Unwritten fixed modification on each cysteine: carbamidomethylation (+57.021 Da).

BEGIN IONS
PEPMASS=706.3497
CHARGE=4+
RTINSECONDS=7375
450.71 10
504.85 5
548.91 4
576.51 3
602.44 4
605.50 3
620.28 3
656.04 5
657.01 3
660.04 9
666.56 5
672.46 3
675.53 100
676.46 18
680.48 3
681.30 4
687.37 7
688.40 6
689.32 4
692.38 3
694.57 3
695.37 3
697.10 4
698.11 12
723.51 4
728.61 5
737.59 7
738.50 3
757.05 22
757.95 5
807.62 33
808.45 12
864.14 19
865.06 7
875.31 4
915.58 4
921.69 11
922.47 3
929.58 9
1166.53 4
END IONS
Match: YKDTLACLMITYPSTN[Deamidated]GVFDKEVR, probability 75%
What each peak is: y12++ at 675.53; y14++ at 807.62; y13++ at 757.05; y15++ at 864.14; y12+++ at 450.71; y16++ at 929.58; b12++ at 737.59; b9++ at 548.91; b10++ at 605.50; b6 at 692.38

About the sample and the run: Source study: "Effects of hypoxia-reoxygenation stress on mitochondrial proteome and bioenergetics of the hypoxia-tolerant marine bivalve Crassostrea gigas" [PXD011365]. Organism(s): Magallana gigas. Recorded for this sample: material: gill mitochondria; extract: phosphoprotein-enriched mitochondrial proteins. The digest was prepared with trypsin. Fragmentation type: CID. Fragment tolerance: 0.5 m/z.